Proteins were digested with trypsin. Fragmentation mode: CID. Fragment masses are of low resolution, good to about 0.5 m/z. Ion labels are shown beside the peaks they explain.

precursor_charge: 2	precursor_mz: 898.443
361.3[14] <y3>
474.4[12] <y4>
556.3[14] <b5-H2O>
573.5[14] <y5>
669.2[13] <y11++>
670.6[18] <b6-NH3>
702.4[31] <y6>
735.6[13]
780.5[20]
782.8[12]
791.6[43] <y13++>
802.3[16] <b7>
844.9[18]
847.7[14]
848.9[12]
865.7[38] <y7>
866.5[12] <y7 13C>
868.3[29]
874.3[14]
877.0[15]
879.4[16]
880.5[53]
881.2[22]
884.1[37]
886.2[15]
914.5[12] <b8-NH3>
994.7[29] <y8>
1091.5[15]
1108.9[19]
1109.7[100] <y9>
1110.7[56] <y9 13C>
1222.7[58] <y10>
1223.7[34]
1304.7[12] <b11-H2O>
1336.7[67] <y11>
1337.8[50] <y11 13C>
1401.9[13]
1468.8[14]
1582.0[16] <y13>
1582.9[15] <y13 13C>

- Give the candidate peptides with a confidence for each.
  TLNMNLDEYEVIDVK (confidence 99%)